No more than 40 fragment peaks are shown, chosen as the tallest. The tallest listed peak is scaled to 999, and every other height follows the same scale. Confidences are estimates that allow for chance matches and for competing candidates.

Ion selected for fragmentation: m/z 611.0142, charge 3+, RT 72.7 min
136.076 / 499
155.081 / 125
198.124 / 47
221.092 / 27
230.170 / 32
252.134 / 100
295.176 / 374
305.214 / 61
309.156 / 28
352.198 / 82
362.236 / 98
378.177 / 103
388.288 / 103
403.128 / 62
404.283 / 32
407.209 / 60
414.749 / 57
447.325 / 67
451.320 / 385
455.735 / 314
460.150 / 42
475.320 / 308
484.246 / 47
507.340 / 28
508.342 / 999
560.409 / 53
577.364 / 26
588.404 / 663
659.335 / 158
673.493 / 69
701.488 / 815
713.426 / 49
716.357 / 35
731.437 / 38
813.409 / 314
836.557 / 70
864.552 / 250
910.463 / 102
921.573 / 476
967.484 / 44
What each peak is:
- y1 +K(+304.21), 451.32
- y2 +G, 508.34
- y3 +C(+47.98), 659.34
- y4 +G, 716.36
- y5 +P, 813.41
- y5^2, 407.21
- y6 +P, 910.46
- y6^2, 455.74
- y7 +G, 967.48
- y7^2, 484.25
- b1 +(+304.21)-G, 362.24
- b2 +I, 475.32
- b3 +L, 588.40
- b4 +L, 701.49
- b5 +Y, 864.55
- b6 +G, 921.57
- a2, 447.33
- a3, 560.41
- a4, 673.49
- a5, 836.56
- internal GP, 155.08
- internal YG, 221.09
- internal GPP, 252.13
- internal GPPG, 309.16
- internal PPGC(+47.98), 403.13
- internal PPGC(+47.98)G, 460.15
- Y immonium, 136.08
- whole tag, 305.21
Putative peptide: (+304.21)-GILLYGPPGC(+47.98)GK(+304.21) - fairly high, 90%
Theoretical neutral mass: 1830.0207 Da
Error: +0.1 ppm
Matched intensity: 87%
Taxon: Mus musculus
Precursor neutral mass: 1830.021 Da
Residues whose order the peaks leave open: none

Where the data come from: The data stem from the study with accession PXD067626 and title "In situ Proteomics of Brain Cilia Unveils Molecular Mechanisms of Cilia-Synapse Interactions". The analysed material came from Mus musculus. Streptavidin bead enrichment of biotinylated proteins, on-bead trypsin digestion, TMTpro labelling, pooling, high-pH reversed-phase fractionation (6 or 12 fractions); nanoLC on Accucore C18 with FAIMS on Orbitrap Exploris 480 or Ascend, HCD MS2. Sample conditions: extract: streptavidin-enriched biotinylated proteins; fraction: fraction 11. Protease: trypsin. Note that fragmentation was by HCD.